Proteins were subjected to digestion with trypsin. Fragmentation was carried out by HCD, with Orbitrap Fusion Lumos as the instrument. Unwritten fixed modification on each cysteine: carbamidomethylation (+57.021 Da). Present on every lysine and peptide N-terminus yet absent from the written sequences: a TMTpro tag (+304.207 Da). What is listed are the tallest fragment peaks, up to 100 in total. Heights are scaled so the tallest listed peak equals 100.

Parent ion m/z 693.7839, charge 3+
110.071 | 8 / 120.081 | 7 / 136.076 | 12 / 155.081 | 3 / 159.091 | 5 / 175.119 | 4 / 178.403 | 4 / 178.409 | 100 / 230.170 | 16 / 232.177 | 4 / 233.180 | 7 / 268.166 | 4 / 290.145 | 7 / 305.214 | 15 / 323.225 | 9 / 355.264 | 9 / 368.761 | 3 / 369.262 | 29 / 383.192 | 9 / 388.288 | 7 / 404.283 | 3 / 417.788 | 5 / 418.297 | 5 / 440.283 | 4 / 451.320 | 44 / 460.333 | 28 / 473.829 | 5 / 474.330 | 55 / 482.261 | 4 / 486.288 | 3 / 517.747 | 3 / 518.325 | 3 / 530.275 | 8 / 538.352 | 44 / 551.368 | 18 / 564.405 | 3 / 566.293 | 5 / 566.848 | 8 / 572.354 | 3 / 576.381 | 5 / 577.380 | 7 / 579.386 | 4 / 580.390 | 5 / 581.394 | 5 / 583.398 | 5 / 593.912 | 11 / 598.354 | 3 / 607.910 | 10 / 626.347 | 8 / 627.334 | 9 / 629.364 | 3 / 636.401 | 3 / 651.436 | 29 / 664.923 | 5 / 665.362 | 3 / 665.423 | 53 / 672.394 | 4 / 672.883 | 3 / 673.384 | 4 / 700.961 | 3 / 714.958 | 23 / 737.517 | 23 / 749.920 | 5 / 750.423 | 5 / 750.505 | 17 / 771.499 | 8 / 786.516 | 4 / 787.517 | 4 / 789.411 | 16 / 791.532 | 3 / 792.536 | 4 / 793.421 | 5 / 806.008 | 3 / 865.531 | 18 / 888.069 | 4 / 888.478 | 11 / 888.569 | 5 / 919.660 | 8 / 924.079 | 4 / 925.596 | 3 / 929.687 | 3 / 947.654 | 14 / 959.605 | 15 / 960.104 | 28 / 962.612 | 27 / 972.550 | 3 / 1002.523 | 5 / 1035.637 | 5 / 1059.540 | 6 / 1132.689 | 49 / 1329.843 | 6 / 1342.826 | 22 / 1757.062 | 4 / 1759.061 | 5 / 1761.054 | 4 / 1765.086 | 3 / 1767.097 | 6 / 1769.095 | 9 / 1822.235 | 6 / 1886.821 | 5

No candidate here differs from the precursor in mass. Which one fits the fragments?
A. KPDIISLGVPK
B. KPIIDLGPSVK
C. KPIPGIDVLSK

The answer is C.

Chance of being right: 0.99
Fragment assignments:
m/z 474.330: b3(2+)
m/z 665.423: b7(2+)
m/z 1132.689: y8
m/z 538.352: y2
m/z 451.320: y1
m/z 651.436: y3
m/z 369.262: b1(2+)
m/z 737.517: b1
m/z 714.958: b8(2+)
m/z 1342.826: y10
m/z 551.368: b5(2+)
m/z 865.531: y5
m/z 750.505: y4
m/z 305.214: cleaved tag
m/z 947.654: b3
m/z 607.910: b6(2+)
m/z 383.192: int(PGID)
m/z 771.499: b9(2+)
m/z 566.848: y8(2+)
m/z 919.660: a3
m/z 1329.843: b7
m/z 1035.637: y7
m/z 417.788: b2(2+)
m/z 268.166: int(IPG)
m/z 482.261: int(PGIDV)
m/z 155.081: int(PG)
m/z 518.325: y7(2+)
m/z 806.008: b10-18(2+)